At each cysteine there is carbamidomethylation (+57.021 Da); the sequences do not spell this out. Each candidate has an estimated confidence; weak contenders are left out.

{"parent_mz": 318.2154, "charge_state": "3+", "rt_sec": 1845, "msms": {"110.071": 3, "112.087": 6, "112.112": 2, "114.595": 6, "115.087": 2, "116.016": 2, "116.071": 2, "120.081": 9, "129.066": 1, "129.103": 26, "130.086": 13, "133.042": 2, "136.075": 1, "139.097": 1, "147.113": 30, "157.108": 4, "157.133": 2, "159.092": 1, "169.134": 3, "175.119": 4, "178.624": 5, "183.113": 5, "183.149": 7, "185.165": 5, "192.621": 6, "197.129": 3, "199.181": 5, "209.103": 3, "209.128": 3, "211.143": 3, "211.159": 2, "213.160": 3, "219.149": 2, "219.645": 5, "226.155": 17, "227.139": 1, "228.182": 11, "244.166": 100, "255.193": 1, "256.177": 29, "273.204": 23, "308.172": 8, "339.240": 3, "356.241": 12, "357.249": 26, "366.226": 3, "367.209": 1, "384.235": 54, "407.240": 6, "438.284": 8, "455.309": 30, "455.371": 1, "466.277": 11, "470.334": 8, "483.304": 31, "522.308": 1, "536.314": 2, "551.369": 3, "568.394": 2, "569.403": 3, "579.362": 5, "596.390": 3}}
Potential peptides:
1) RVQVILPK (confident)
PTMs: none | Elemental formula: C44H81N13O10 | Calculated monoisotopic mass: 951.6229 Da | Bond coverage: 6 of 7 | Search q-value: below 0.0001 | Protein: Glia-derived nexin (SERPINE2, P07093) | Organism: Homo sapiens | Precursor neutral mass: 951.624 Da | Order not shown by the fragments: R1-V2
Fragment matches: imm R-17 = 112.087; b2-17^2 = 120.081; y1-18 = 129.103; y1-17 = 130.086; y1 = 147.113; int LP-28 = 183.149; int VI-28 = 185.165; b3^2 = 192.621; int LP = 211.143; int VI = 213.160; y2-18 = 226.155; y2-17 = 227.139; a2 = 228.182; y2 = 244.166; b2 = 256.177; y3-18 = 339.240; a3 = 356.241; y3 = 357.249; b3-18 = 366.226; b3-17 = 367.209; b3 = 384.235; a4 = 455.309; b4-17 = 466.277; y4 = 470.334; b4 = 483.304; a5 = 568.394; y5 = 569.403; b5-17 = 579.362; b5 = 596.390

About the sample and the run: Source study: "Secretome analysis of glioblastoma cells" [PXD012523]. Source organism: Homo sapiens. The study asks which proteins glioblastoma cells secrete under hypoxia in a PERK-dependent way. Conditioned serum-free media from LN308 cells were collected after 72 h under hypoxia or normoxia, with or without the PERK inhibitor GSK2606414, and analysed by label-free shotgun proteomics. The sample was digested using trypsin. MS/MS on Q Exactive, fragmentation by HCD.